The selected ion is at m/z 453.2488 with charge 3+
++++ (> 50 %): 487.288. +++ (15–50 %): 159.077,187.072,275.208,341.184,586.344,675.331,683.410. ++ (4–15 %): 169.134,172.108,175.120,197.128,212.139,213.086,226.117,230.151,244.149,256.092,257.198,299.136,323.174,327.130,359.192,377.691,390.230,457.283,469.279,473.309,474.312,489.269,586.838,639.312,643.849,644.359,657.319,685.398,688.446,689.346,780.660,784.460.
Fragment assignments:
159.077 → a2
169.134 → PV-CO internal
187.072 → b2
197.128 → PV internal
212.139 → TK-H2O internal
213.086 → PD internal
230.151 → TK internal
244.149 → y4++
256.092 → b3-H2O
257.198 → y2-H2O
275.208 → y2
327.130 → b4-H2O
341.184 → PDK internal
377.691 → b8-H2O++
390.230 → y3
469.279 → y4-H2O
487.288 → y4
586.344 → y11++
643.849 → y12++
657.319 → b7-H2O
675.331 → b7
683.410 → y6
784.460 → y7
Suggested sequence: ADSATKTPVPDKK
Estimated confidence: 99%
Calculated mass: 1356.7249 Da | Mass error: -0.2 ppm | Bond coverage: 7 of 12 | Observed mass: 1356.725 Da

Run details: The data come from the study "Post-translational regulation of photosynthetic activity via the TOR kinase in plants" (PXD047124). Source species: Nicotiana benthamiana. Sample conditions: material: leaf; treatment: AZD-8055 (TOR inhibitor); dose: 10 µM. Digestion protease: trypsin. Spectra from Q Exactive, fragmentation method HCD.